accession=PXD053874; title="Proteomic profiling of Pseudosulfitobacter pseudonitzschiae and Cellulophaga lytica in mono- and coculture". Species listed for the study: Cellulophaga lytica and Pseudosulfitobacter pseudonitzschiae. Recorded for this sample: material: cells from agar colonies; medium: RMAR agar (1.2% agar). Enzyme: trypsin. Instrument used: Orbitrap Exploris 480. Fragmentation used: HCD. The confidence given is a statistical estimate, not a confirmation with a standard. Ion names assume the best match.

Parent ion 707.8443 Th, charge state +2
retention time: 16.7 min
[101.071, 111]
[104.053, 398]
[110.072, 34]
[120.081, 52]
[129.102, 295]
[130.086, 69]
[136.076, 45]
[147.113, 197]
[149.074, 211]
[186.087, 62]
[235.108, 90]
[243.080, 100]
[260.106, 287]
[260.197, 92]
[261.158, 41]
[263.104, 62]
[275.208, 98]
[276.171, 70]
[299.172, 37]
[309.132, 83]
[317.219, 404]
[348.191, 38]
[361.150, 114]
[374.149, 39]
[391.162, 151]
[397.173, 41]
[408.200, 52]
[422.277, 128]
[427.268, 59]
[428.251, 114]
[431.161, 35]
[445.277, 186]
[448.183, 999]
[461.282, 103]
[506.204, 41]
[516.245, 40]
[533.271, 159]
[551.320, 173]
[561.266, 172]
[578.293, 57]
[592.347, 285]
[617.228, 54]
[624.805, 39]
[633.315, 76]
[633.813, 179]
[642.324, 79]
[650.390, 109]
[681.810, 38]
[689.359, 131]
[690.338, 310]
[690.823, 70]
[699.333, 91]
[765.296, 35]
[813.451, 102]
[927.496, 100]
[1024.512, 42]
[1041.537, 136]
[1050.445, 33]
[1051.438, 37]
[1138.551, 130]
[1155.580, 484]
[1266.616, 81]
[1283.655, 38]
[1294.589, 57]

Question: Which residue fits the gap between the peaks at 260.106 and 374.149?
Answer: They sit 114.043 apart, and that matches asparagine (N) (residue mass 114.043).

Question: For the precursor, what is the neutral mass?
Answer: Taking the proton mass 1.00728 off the m/z and then multiplying by 2 gives 1413.674 Da.

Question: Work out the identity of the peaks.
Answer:
ion	m/z
y9	1155.580
M immonium	104.053
y1-18	129.102
b2	260.106
y1	147.113
y10-17^2	633.813
y4	551.320
y8	1041.537
y9-17	1138.551
y3	422.277
Q immonium	101.071
y5	650.390
y6	813.451
y7	927.496
b2-17	243.080
y2	275.208
p-17^2	699.333
y10-17	1266.616
y10^2	642.324
y10-18^2	633.315
int FK	276.171
y1-17	130.086
y9^2	578.293
F immonium	120.081
Y immonium	136.076
y8-17	1024.512
b3	374.149
b6	765.296

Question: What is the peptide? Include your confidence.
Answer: MQNNNYVEFKK - 99%

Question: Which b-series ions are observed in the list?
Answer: b2, b3 and b6.

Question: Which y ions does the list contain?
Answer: y1, y2, y3, y4, y5, y6, y7, y8, y9 and y10.